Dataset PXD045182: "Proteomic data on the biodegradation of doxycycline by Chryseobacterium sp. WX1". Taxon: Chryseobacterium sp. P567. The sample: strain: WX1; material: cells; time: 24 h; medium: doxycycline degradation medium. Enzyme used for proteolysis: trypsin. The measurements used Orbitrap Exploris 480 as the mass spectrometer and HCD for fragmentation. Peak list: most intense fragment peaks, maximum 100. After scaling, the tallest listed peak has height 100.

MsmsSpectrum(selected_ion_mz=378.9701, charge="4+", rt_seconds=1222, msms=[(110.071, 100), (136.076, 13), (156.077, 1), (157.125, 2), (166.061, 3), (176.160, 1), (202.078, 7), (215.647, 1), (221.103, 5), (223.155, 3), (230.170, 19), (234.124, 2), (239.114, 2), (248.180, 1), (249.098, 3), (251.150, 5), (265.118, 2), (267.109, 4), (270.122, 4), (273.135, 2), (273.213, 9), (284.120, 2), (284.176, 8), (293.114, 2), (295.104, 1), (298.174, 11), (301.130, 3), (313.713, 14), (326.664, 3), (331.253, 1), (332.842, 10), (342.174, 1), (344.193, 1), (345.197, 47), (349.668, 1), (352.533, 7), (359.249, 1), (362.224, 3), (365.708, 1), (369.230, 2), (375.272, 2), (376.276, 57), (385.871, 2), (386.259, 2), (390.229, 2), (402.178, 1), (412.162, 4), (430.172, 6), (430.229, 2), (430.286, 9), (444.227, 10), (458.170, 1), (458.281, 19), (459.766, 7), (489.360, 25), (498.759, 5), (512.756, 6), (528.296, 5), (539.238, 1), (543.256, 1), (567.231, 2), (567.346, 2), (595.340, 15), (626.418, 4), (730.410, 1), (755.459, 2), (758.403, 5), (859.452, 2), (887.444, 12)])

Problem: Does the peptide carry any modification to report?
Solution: Yes, this peptide has a TMT 6/10/11-plex tag on the N-terminus and a TMT 6/10/11-plex tag on K8.

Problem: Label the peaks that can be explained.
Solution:
110.071 immonium H
136.076 immonium Y
223.155 int. IH-CO
230.170 whole tag
239.114 int. EH-CO
249.098 int. EH-H2O
251.150 int. IH
265.118 int. YE-CO
267.109 int. EH
273.135 int. HY-CO
293.114 int. YE
298.174 b3^2+
301.130 int. HY
313.713 y3^2+
342.174 b6^3+
345.197 b1
352.533 y6^3+
359.249 y1-NH3
369.230 y4-H2O^2+
376.276 y1
390.229 y7^3+
412.162 int. HYE-H2O
430.172 int. HYE
430.286 a2
444.227 b5^2+
458.281 b2
459.766 y5^2+
489.360 y2
512.756 b6^2+
528.296 y6^2+
543.256 int. IHYE
567.231 int. HYEH
567.346 a3
595.340 b3
626.418 y3
730.410 a4
755.459 y4
758.403 b4
859.452 a5
887.444 b5

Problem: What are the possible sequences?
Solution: [+229.1629]-DIHYEHLK[+229.1629]
Probability correct: 0.99